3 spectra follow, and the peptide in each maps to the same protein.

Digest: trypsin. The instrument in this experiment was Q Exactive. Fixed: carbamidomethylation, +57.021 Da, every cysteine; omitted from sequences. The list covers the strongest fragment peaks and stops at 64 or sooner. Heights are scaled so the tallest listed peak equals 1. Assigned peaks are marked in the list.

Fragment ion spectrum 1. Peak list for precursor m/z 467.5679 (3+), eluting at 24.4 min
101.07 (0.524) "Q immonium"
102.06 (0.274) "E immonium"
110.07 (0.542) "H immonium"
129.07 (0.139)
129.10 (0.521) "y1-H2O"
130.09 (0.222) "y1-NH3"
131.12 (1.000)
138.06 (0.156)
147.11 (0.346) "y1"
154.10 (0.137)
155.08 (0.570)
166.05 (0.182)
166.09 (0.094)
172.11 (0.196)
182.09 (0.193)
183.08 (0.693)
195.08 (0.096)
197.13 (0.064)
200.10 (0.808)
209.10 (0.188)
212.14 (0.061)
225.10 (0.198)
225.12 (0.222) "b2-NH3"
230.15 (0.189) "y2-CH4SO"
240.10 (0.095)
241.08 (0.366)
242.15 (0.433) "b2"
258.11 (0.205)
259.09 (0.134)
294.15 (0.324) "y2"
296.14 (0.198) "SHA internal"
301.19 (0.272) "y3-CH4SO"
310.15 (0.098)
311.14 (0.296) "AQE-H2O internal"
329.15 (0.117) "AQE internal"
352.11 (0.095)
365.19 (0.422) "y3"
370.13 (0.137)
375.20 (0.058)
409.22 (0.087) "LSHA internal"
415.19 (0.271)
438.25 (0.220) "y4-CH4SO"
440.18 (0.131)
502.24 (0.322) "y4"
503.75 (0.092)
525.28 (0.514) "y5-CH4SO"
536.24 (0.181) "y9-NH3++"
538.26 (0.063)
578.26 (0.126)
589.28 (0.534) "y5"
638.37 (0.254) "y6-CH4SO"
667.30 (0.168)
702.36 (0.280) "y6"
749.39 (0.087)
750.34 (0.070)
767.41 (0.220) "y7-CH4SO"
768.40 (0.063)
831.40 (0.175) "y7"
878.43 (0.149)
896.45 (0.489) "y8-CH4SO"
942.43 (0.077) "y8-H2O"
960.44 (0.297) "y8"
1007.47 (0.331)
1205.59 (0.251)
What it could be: {"IQAQEELSHAM(+15.99)K": "very high, 99%"}

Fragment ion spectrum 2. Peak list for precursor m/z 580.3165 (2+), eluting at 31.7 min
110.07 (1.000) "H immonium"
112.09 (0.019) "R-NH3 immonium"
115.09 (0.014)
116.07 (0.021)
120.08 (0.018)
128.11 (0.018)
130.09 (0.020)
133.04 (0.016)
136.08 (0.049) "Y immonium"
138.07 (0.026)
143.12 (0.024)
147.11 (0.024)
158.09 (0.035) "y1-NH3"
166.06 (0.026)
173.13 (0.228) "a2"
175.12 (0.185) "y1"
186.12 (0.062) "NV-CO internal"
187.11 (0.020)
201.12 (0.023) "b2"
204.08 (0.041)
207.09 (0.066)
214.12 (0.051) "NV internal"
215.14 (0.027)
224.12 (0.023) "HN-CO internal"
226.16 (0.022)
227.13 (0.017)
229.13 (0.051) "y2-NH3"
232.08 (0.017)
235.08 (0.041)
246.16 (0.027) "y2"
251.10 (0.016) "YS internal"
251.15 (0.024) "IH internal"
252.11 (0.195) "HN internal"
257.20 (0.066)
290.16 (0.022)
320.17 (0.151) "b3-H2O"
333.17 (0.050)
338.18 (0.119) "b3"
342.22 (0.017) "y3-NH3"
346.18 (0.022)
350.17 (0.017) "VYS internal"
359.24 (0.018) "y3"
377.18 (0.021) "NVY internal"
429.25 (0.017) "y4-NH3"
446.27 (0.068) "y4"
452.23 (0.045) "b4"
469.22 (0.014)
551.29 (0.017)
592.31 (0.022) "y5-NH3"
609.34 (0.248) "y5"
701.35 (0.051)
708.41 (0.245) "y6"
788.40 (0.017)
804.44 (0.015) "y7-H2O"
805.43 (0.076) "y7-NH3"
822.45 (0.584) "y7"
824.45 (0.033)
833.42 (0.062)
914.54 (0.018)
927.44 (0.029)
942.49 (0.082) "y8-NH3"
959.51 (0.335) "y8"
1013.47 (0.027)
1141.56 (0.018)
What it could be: {"SIHNVYSLAR": "very high, 99%"}

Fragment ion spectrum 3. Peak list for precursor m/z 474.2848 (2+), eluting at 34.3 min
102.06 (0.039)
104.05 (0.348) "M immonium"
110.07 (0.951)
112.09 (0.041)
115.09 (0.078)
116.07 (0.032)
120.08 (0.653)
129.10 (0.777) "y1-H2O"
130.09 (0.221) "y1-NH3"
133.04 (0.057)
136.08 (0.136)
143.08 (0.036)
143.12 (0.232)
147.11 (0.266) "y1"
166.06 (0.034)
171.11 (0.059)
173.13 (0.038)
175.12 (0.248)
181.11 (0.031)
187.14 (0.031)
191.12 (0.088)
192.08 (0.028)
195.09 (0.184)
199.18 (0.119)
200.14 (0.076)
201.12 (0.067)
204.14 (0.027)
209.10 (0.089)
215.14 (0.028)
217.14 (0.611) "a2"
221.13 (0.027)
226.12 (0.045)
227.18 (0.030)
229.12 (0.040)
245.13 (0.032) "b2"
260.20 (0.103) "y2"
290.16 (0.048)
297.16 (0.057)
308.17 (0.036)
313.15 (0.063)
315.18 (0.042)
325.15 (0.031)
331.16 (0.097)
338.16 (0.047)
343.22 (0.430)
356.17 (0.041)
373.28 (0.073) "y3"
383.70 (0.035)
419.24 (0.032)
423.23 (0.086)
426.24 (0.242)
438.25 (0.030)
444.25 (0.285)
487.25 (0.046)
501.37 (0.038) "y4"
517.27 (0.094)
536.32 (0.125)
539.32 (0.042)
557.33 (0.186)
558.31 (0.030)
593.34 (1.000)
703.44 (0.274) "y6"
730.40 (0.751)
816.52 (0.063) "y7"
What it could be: {"MLSDKLLK": "very high, 99%"}
Another precursor seems to contribute: FAHGIFTR (2+), giving 175.12 [y1]; 356.17 [b3]; 423.23 [y3]; 536.32 [y4]; 593.34 [y5]; 730.40 [y6]

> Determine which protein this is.
Ferritin (ftnA, A0A0B7GY71, Treponema phagedenis).

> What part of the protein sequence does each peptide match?
MLSDKLLK (1-8), IQAQEELSHAMK (45-56), SIHNVYSLAR (100-109).

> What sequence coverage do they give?
30/162 residues (19%).